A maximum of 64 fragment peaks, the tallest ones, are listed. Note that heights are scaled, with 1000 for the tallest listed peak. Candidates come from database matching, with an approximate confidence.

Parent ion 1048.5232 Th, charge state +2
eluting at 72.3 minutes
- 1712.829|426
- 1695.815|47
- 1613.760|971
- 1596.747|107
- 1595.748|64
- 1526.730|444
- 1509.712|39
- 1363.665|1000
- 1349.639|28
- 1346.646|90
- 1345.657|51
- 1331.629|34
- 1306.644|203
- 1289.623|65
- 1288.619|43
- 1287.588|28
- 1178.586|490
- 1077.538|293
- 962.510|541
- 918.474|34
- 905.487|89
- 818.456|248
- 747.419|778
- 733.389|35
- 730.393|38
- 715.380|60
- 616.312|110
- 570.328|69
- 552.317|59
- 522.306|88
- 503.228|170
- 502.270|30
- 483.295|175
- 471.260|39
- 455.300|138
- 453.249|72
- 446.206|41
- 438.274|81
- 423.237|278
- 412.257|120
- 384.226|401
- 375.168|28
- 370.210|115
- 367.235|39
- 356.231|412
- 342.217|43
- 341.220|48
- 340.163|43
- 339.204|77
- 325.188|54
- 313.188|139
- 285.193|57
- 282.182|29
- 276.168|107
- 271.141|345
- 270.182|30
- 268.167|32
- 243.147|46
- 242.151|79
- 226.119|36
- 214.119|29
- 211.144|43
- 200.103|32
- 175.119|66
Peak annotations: y1 175.119; y2 276.168; y3 423.237; y4 522.306; y6 747.419; y7 818.456; y8 905.487; y9 962.510; y10 1077.538; y11 1178.586; y12 1306.644; y13 1363.665; y14 1526.730; y15 1613.760; y16 1712.829; b3 214.119; b4 271.141; b5 384.226; b6 483.295; b7 570.328; b8 733.389; b10 918.474; b15 1349.639; y6-NH3 730.393; y12-NH3 1289.623; y13-H2O 1345.657; y13-NH3 1346.646; y14-NH3 1509.712; y15-H2O 1595.748; y15-NH3 1596.747; y16-NH3 1695.815; b7-H2O 552.317; b8-H2O 715.380; b15-H2O 1331.629; a4 243.147; a5 356.231; a6 455.300; int. AAG 200.103; int. PQ 226.119; int. AGI 242.151; int. GIV 270.182; int. AAGI 313.188; int. PQV 325.188; int. AGIV 341.220
Peptide candidates:
  AAAGIVSYGQTDGSAPQVFTR, probability 99%
Precursor mass error: -0.8 ppm
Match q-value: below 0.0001
Source protein: Granzyme C (Gzmc, P08882)
Position in protein: 213-233
Organism: Mus musculus
Precursor neutral mass: 2095.032 Da

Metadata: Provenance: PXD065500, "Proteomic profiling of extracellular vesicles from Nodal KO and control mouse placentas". In terms of species, the sample is from Mus musculus. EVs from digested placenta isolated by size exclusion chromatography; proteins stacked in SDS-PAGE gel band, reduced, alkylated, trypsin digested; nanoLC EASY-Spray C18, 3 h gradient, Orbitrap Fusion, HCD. The sample: material: placental extracellular vesicles; time: embryonic day 10.5; extract: size exclusion chromatography EVs, gel band. Digestion of the proteins employed trypsin. Spectra were acquired on Orbitrap Fusion.